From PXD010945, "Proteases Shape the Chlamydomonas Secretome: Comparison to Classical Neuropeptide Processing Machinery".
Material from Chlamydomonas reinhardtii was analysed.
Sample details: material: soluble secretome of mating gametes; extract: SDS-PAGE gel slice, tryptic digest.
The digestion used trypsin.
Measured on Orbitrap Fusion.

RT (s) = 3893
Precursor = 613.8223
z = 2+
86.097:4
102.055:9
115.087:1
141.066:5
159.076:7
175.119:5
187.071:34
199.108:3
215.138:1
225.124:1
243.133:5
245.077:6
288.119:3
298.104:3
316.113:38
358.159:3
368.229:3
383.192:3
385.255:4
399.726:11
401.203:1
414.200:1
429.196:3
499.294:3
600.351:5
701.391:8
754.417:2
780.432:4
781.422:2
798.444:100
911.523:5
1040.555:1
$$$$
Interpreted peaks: 175.12 = y1, 385.26 = y3, 499.29 = y4, 600.35 = y5, 701.39 = y6, 798.44 = y7, 399.73 = y7^2, 911.52 = y8, 187.07 = b2, 316.11 = b3, 429.20 = b4, 368.23 = y3-NH3, 780.43 = y7-H2O, 781.42 = y7-NH3, 298.10 = b3-H2O, 159.08 = a2, 288.12 = a3, 401.20 = a4, 199.11 = int. PT, 215.14 = int. EL-CO, 225.12 = int. EL-H2O, 243.13 = int. EL, 245.08 = int. DE, 358.16 = int. DEL, 414.20 = int. PTTN, 86.10 = imm(L/I), 102.06 = imm(E)
What it could be:
#1 ADELPTTNPIR - near certain
Modifications: none
Formula: C52H87N15O19
Calculated monoisotopic mass: 1225.6303 Da
Precursor error: -0.2 ppm
Source protein: 14-3-3-like protein (erb14, Q7X7A7)
Residues: 164-174
Organism: Chlamydomonas reinhardtii